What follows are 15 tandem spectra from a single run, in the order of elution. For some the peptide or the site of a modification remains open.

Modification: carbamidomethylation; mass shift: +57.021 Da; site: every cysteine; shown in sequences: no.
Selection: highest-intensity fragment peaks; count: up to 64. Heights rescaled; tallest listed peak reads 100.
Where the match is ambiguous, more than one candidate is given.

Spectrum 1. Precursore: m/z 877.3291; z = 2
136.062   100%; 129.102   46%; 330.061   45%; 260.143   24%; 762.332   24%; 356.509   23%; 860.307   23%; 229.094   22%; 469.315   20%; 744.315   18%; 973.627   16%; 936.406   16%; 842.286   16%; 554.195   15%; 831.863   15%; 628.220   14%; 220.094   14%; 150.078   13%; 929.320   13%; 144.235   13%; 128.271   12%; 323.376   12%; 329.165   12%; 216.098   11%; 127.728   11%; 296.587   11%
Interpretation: KMS[Phospho]GGSTMSSGGGNTNNS (moderate, 65%); alternatively KMSGGS[Phospho]TMSSGGGNTNNS (very low, 20%)
The doubt is over which residue is modified.
Measured neutral mass: 1752.644 Da
Matched peaks (best match): 220.094 is y2+; 260.143 is b2+; 628.220 is b6+; 860.307 is b8+; 329.165 is b3-H3PO4+; 762.332 is b8-H3PO4+; 842.286 is b8-H2O+; 929.320 is b9-H2O+; 936.406 is b10-H3PO4+; 229.094 is GGN internal

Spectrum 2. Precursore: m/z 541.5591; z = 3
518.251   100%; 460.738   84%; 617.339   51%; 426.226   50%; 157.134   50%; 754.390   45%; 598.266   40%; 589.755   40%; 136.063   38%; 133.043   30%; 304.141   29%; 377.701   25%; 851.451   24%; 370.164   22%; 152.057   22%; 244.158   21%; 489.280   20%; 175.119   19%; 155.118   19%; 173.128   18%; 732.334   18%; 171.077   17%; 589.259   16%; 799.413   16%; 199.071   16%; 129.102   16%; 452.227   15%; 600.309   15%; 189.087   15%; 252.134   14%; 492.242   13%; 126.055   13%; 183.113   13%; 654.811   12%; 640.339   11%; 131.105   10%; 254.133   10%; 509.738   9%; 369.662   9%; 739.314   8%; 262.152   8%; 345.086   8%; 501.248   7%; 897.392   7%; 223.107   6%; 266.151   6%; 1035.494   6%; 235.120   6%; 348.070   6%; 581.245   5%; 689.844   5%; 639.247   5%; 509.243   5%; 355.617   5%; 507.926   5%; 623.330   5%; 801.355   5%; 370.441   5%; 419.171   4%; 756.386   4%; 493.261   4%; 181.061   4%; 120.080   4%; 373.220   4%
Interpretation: ESLCDS[Phospho]PHQNLSR (very high, 99%)
PTMs: phosphorylation on S6 | Calculated monoisotopic mass: 1621.6556 Da | Explained intensity: 49% | Backbone bonds with an ion: 6 of 12 | Measured neutral mass: 1621.655 Da
Matched peaks: 175.119 is y1+; 262.152 is y2+; 489.280 is y4+; 617.339 is y5+; 754.390 is y6+; 377.701 is y6++; 851.451 is y7+; 426.226 is y7++; 600.309 is y5-NH3+; 460.738 is y8-H3PO4++; 1035.494 is y9-H3PO4+; 518.251 is y9-H3PO4++; 598.266 is y10-H3PO4++; 654.811 is y11-H3PO4++; 199.071 is b2-H2O+; 189.087 is a2+; 235.120 is PH internal; 133.043 is imm. C(cam)

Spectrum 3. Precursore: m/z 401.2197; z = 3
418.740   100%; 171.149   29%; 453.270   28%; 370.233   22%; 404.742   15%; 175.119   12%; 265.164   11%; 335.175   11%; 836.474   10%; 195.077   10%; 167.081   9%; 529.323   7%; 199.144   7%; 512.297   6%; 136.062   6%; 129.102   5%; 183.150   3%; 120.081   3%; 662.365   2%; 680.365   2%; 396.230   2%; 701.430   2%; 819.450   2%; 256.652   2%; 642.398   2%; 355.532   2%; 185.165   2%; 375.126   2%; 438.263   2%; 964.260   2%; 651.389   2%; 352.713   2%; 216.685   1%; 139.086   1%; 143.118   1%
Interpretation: VVPS[Phospho]PLPTRR (very high, 99%)
PTMs: phosphorylation on S4 | Calculated monoisotopic mass: 1200.6380 Da | Explained intensity: 47% | Backbone bonds with an ion: 5 of 9 | Measured neutral mass: 1200.637 Da | Termini: one end was not made by the enzyme
Matched peaks: 175.119 is y1+; 529.323 is y4+; 265.164 is y4++; 642.398 is y5+; 370.233 is y6++; 335.175 is y8+++; 199.144 is b2+; 512.297 is y4-NH3+; 256.652 is y4-NH3++; 404.742 is y7-H3PO4++; 453.270 is y8-H3PO4++; 171.149 is a2+

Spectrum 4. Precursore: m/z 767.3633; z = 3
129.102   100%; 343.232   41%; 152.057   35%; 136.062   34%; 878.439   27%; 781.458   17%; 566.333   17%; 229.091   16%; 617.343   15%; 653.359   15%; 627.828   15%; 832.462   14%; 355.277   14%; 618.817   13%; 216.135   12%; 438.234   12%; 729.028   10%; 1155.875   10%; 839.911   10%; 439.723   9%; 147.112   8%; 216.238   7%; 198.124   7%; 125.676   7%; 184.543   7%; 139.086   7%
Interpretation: KSPSGPVKS[Phospho]PPLS[Phospho]PVGTT[Phospho]PVK (moderate, 70%); alternatively KSPSGPVKS[Phospho]PPLS[Phospho]PVGT[Phospho]TPVK (very low, 20%)
The doubt is over which residue is modified.
Measured neutral mass: 2299.068 Da
Matched peaks (best match): 147.112 is y1+; 343.232 is y3+; 878.439 is y8+; 439.723 is y8++; 216.135 is b2+; 653.359 is b7+; 781.458 is b8+; 129.102 is y1-H2O+; 627.828 is y12-H3PO4++; 198.124 is b2-H2O+; 438.234 is PSGPV internal; 566.333 is PSGPVK internal

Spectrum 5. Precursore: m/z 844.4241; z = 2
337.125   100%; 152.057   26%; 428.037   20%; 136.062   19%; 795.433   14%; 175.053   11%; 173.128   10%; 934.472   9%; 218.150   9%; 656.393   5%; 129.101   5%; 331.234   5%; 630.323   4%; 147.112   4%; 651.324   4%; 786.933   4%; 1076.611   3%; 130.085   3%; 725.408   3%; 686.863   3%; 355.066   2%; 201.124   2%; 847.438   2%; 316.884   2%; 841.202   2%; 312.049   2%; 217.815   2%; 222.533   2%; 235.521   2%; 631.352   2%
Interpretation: SIQGQHTIS[Phospho]PLDLAK (high, 95%); alternatively SIQGQHT[Phospho]ISPLDLAK (very low, 5%)
The doubt is over which residue is modified.
PTMs: phosphorylation on S9 | Calculated monoisotopic mass: 1686.8342 Da | Explained intensity: 31% | Backbone bonds with an ion: 6 of 14 | Measured neutral mass: 1686.834 Da | Termini: one end was not made by the enzyme
Matched peaks (best match): 147.112 is y1+; 218.150 is y2+; 331.234 is y3+; 656.393 is y6+; 201.124 is b2+; 651.324 is b6+; 129.101 is y1-H2O+; 130.085 is y1-NH3+; 725.408 is y7-H3PO4+; 1076.611 is y10-H3PO4+; 631.352 is y12-H3PO4++; 847.438 is b8-H2O+; 934.472 is b9-H3PO4+; 630.323 is b12-H3PO4++; 686.863 is b13-H3PO4++; 173.128 is a2+; 795.433 is precursor-H3PO4++

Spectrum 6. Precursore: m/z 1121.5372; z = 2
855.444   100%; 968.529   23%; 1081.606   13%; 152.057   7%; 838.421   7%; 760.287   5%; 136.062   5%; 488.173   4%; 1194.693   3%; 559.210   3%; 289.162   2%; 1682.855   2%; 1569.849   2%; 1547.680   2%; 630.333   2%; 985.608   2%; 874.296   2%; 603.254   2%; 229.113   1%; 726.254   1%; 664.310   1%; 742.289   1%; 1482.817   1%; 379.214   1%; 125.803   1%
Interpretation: [Carbamyl]-NTNDANSCQIIIPQNQVNR (high, 85%)
PTMs: carbamylation on the N-terminus | Calculated monoisotopic mass: 2241.0556 Da | Explained intensity: 84% | Backbone bonds with an ion: 9 of 18 | Measured neutral mass: 2241.060 Da
Matched peaks: 289.162 is y2+; 630.333 is y5+; 855.444 is y7+; 968.529 is y8+; 1081.606 is y9+; 1194.693 is y10+; 488.173 is b4+; 559.210 is b5+; 760.287 is b7+; 838.421 is y7-NH3+

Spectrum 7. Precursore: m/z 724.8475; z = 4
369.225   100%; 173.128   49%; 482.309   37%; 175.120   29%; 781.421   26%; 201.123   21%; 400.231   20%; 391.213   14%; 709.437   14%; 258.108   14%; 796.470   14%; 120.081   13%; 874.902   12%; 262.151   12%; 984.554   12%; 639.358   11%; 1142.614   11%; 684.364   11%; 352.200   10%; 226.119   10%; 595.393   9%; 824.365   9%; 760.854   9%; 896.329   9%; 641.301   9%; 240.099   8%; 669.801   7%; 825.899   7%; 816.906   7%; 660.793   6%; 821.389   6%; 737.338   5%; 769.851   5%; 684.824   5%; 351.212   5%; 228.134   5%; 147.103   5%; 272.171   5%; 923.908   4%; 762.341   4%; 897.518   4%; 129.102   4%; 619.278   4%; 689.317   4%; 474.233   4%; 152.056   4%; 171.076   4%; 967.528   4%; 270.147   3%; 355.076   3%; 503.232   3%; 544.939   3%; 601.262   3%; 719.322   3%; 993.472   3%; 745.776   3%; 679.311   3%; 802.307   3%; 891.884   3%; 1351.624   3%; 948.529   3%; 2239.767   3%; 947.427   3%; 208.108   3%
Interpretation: TVSS[Phospho]PPTSPRPGSAAT[Phospho]VSASTSNIIPPR at M+1 (very low, 20%); alternatively TVSS[Phospho]PPTS[Phospho]PRPGSAATVSASTSNIIPPR at M+1 (very low, 15%); alternatively TVSS[Phospho]PPTSPRPGS[Phospho]AATVSASTSNIIPPR at M+1 (very low, 10%); alternatively TVS[Phospho]S[Phospho]PPTSPRPGSAATVSASTSNIIPPR at M+1 (very low, 5%)
The doubt is over which residue is modified.
Measured neutral mass: 2895.361 Da (M+1 peak)
Matched peaks (best match): 175.120 is y1+; 272.171 is y2+; 369.225 is y3+; 482.309 is y4+; 595.393 is y5+; 709.437 is y6+; 796.470 is y7+; 897.518 is y8+; 984.554 is y9+; 1142.614 is y11+; 201.123 is b2+; 737.338 is b15++; 351.212 is y3-H2O+; 352.200 is y3-NH3+; 967.528 is y9-NH3+; 270.147 is b3-H2O+; 947.427 is b19-H2O++; 173.128 is a2+; 228.134 is NI internal

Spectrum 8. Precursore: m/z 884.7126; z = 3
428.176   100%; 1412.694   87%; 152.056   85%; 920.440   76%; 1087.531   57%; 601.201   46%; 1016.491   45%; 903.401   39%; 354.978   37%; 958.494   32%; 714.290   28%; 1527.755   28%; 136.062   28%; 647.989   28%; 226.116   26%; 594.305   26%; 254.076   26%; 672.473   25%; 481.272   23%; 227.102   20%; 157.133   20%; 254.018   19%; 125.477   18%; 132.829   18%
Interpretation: S[Phospho]CDGQALPSQDPEVALSLSCGHSR at M+1 (high, 90%)
PTMs: phosphorylation on S1 | Calculated monoisotopic mass: 2650.1153 Da | Explained intensity: 53% | Backbone bonds with an ion: 5 of 23 | Measured neutral mass: 2651.116 Da (M+1 peak)
Matched peaks: 903.401 is y8+; 1016.491 is y9+; 1087.531 is y10+; 1412.694 is y13+; 920.440 is y17++; 601.201 is b6-H3PO4+; 714.290 is b7-H3PO4+; 227.102 is PE internal; 428.176 is PSQD internal

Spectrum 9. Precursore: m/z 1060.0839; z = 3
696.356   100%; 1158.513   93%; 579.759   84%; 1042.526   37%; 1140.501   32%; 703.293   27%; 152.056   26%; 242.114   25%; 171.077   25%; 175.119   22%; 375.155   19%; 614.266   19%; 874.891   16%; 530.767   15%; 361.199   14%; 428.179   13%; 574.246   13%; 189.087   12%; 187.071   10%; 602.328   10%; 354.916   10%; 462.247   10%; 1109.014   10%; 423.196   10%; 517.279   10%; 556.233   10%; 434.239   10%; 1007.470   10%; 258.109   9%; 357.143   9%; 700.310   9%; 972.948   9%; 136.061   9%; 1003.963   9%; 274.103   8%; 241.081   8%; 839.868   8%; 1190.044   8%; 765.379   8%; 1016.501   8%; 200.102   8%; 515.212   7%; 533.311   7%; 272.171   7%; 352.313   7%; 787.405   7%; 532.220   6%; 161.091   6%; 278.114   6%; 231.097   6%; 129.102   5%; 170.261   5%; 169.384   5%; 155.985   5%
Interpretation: TSADAQEPAS[Phospho]PVVS[Phospho]PQQS[Phospho]PPTS[Phospho]PHTWR (high, 90%)
PTMs: phosphorylation on S10, phosphorylation on S14, phosphorylation on S18 and phosphorylation on S22 | Calculated monoisotopic mass: 3177.2284 Da | Explained intensity: 68% | Backbone bonds with an ion: 9 of 26 | Measured neutral mass: 3177.230 Da
Matched peaks: 175.119 is y1+; 361.199 is y2+; 462.247 is y3+; 696.356 is y5+; 1158.513 is y9+; 579.759 is y9++; 189.087 is b2+; 375.155 is b4+; 574.246 is b6+; 703.293 is b7+; 765.379 is y6-H3PO4+; 1140.501 is y9-H2O+; 530.767 is y9-H3PO4++; 614.266 is y10-H3PO4++; 171.077 is b2-H2O+; 242.114 is b3-H2O+; 357.143 is b4-H2O+; 428.179 is b5-H2O+; 556.233 is b6-H2O+; 161.091 is a2+; 187.071 is AD internal; 200.102 is AQ internal; 258.109 is QE internal; 274.103 is SAD internal; 532.220 is PAS[Phospho]PV internal

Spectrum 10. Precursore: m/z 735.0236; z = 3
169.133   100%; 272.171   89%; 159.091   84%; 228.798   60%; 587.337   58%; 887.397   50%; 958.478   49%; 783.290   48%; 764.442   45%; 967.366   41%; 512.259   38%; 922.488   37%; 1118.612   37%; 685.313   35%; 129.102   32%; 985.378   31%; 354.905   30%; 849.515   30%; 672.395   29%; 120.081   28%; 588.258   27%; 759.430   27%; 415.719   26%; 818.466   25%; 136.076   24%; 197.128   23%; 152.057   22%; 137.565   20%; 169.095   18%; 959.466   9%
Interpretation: RSLS[Phospho]MDSQVPVYSPSIDLK at M+1 (low, 40%); alternatively RS[Phospho]LSMDSQVPVYSPSIDLK at M+1 (very low, 25%); alternatively RSLSMDS[Phospho]QVPVYSPSIDLK at M+1 (very low, 25%)
The doubt is over which residue is modified.
Measured neutral mass: 2202.049 Da (M+1 peak)
Matched peaks (best match): 672.395 is y6+; 759.430 is y7+; 922.488 is y8+; 1118.612 is y10+; 985.378 is b8+; 129.102 is y1-H2O+; 887.397 is b8-H3PO4+; 967.366 is b8-H2O+; 136.076 is imm. Y

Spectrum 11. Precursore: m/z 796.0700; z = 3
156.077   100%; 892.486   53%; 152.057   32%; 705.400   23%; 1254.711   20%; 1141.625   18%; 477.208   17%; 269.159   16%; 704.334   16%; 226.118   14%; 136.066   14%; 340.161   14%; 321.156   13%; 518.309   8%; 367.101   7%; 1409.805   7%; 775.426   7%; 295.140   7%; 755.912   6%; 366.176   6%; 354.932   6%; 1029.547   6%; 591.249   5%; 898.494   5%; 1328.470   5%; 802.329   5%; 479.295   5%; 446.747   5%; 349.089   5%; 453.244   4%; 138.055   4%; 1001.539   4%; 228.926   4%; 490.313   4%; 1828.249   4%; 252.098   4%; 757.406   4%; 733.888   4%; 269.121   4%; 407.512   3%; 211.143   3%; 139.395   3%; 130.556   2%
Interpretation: QAS[Phospho]PQNLGTPGLLHPQTSPLLH (moderate, 80%); alternatively QASPQNLGT[Phospho]PGLLHPQTSPLLH (very low, 10%)
The doubt is over which residue is modified.
Measured neutral mass: 2385.188 Da
Matched peaks (best match): 156.077 is y1+; 269.159 is y2+; 479.295 is y4+; 892.486 is y8+; 446.747 is y8++; 1029.547 is y9+; 1409.805 is y13+; 705.400 is y13++; 755.912 is y14++; 367.101 is b3+; 775.426 is y15-H2O++; 1001.539 is y19-H2O++; 269.121 is b3-H3PO4+; 349.089 is b3-H2O+; 366.176 is b4-H3PO4+; 211.143 is PL internal; 226.118 is PQ internal; 340.161 is PQN internal; 453.244 is PQNL internal; 518.309 is PGLLH internal

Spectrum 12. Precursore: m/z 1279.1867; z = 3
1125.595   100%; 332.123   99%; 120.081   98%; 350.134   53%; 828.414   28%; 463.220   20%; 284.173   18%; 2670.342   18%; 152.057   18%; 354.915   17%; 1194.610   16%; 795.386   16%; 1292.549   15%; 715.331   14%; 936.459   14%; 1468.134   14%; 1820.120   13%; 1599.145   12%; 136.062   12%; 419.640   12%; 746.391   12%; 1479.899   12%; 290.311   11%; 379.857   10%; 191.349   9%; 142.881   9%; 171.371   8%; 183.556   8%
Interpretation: DSFIENS[Phospho]S[Phospho]SNCTSGSSKPNSPSIS[Phospho]PSILSNTEHK (very low, 30%); alternatively DSFIENS[Phospho]SSNCTSGSSKPNS[Phospho]PS[Phospho]ISPSILSNTEHK (very low, 5%); alternatively DSFIENSS[Phospho]SNCTSGSSKPNS[Phospho]PS[Phospho]ISPSILSNTEHK (very low, 5%)
The doubt is over which residue is modified.
Measured neutral mass: 3834.538 Da
Matched peaks (best match): 284.173 is y2+; 715.331 is y6+; 828.414 is y7+; 1125.595 is y10+; 795.386 is y14++; 350.134 is b3+; 463.220 is b4+; 1194.610 is y11-H3PO4+; 746.391 is y14-H3PO4++; 332.123 is b3-H2O+; 120.081 is imm. F

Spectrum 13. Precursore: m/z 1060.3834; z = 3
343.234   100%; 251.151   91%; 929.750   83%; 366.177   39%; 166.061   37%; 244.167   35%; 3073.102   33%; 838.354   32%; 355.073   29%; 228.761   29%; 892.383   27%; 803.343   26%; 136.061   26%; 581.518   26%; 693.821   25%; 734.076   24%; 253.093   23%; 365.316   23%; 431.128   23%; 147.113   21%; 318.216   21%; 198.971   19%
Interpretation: IHDLEDDLEMS[Phospho]S[Phospho]DAS[Phospho]DAS[Phospho]GEEGGRVPK (low, 45%)
Measured neutral mass: 3178.128 Da
Matched peaks: 147.113 is y1+; 244.167 is y2+; 343.234 is y3+; 251.151 is b2+; 366.177 is b3+; 838.354 is b7+; 253.093 is HD internal

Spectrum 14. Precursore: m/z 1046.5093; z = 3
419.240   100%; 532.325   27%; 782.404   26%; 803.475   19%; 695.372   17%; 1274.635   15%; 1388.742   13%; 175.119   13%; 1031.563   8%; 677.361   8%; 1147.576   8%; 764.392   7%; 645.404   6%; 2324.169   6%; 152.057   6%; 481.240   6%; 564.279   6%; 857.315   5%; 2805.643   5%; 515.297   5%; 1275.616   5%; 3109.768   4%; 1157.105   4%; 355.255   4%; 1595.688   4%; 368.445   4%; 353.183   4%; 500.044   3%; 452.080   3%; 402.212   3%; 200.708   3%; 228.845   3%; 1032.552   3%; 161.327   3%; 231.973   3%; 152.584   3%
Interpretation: PGPTQTLSPNGENNNDIIQDNN[Deamidated]GTIIPFR (moderate, 80%)
Measured neutral mass: 3136.506 Da
Matched peaks: 175.119 is y1+; 419.240 is y3+; 532.325 is y4+; 645.404 is y5+; 803.475 is y7+; 1032.552 is y9+; 1147.576 is y10+; 1275.616 is y11+; 353.183 is b4+; 481.240 is b5+; 695.372 is b7+; 782.404 is b8+; 402.212 is y3-NH3+; 515.297 is y4-NH3+; 564.279 is b6-H2O+; 677.361 is b7-H2O+; 764.392 is b8-H2O+

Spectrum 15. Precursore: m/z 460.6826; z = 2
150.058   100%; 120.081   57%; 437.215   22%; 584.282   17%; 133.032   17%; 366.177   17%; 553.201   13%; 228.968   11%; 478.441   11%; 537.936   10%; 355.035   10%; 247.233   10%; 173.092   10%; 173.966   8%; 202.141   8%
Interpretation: ATS[Phospho]NVFAM (low, 55%)
Measured neutral mass: 919.351 Da
Matched peaks: 150.058 is y1+; 173.092 is b2+; 553.201 is b5+; 120.081 is imm. F

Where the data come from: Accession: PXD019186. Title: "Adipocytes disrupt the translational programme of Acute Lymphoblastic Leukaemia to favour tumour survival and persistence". The sample analysed here came from Homo sapiens. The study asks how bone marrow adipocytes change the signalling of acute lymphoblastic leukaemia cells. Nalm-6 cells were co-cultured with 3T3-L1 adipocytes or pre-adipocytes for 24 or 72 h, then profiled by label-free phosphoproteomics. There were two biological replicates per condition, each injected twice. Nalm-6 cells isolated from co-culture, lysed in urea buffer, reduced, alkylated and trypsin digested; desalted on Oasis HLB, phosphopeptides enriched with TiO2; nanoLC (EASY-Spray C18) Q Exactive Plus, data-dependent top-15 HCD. Sample conditions: strain: Nalm-6; material: leukaemia cells isolated from co-culture; health: acute lymphoblastic leukaemia; medium: RPMI 1640 with 10% FBS; extract: phosphopeptides (TiO2 enrichment). The digesting enzyme was trypsin.